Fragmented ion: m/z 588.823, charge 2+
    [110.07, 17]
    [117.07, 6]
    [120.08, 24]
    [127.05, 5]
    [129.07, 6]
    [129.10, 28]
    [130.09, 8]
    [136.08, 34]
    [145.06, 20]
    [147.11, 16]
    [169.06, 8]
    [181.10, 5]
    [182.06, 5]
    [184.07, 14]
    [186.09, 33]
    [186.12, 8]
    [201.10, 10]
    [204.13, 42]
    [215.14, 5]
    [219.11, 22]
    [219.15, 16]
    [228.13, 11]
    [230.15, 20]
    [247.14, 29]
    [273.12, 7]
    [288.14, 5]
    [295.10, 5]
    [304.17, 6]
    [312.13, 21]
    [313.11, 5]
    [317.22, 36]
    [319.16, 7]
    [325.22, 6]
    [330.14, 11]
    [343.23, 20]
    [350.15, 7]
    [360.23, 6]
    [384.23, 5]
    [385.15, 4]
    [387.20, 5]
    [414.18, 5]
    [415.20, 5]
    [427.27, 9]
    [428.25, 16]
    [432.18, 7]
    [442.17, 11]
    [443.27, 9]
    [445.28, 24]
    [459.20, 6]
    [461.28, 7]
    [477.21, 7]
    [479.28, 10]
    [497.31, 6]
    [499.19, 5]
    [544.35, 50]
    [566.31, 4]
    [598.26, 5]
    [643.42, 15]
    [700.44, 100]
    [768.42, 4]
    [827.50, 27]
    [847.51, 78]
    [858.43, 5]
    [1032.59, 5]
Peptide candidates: {"GSGQFGVVQLGK": "99%"}
Molecular formula: C52H85N15O16; Theoretical neutral mass: 1175.6299 Da; Bond coverage: 9 of 11; Protein match: Cytoplasmic tyrosine-protein kinase BMX (BMX, P51813); Residues: 424-435; Precursor neutral mass: 1175.631 Da; Order not shown by the fragments: G1-S2, G3-Q4
Interpreted peaks: a_2 = 117.07; imm. F = 120.08; b_2-H2O = 127.05; y_1-H2O = 129.10; y_1-NH3 = 130.09; b_2 = 145.06; y_1 = 147.11; b_3-H2O = 184.07; int GQ = 186.09; y_2-H2O = 186.12; y_2 = 204.13; int VQ = 228.13; int SGQ = 273.12; int FGV = 304.17; b_4-H2O = 312.13; y_3 = 317.22; b_4 = 330.14; int GVVQ = 384.23; y_4-H2O = 427.27; y_4-NH3 = 428.25; y_4 = 445.28; b_5-H2O = 459.20; b_5 = 477.21; y_5 = 544.35; y_6 = 643.42; y_7 = 700.44; y_8 = 847.51; y_10 = 1032.59

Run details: The sample is from Homo sapiens. Fragmented by HCD.